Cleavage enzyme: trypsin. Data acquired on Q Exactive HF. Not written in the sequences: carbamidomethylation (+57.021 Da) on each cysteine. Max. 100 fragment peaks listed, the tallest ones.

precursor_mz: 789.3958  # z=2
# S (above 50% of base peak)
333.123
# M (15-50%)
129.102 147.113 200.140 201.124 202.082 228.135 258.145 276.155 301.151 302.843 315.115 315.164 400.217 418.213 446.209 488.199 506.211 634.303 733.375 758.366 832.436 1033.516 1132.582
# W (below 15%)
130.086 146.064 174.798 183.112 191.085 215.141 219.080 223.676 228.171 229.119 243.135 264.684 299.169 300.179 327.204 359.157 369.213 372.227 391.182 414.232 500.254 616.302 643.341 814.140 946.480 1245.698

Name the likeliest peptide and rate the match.
MSNLVSNVVKDDEK - high, 99%

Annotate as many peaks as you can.
  129.102 y1-H2O
  130.086 y1-NH3
  147.113 y1
  191.085 a2
  200.140 internal NL-CO
  202.082 internal SN
  219.080 b2
  228.135 internal NL
  228.171 internal VK
  258.145 y2-H2O
  276.155 y2
  301.151 internal VSN
  315.115 b3-H2O
  315.164 internal SNL
  327.204 internal NLV
  333.123 b3
  359.157 internal KDD
  391.182 y3
  400.217 internal VSNV
  414.232 internal SNLV
  418.213 a4
  446.209 b4
  488.199 y4-H2O
  506.211 y4
  616.302 y5-H2O
  634.303 y5
  733.375 y6
  832.436 y7
  946.480 y8
  1033.516 y9
  1132.582 y10

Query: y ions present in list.
y1, y2, y3, y4, y5, y6, y7, y8, y9 and y10.

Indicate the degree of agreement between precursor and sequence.
The calculated value is m/z 789.3956, and the resulting error is +0.2 ppm.

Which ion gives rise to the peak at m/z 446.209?
m/z 446.209 is b4: the first 4 residues (MSNL), charge 1+.

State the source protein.
Ribosome-binding factor A (rbfA, B4F2C0, Proteus mirabilis), residues 113 to 126.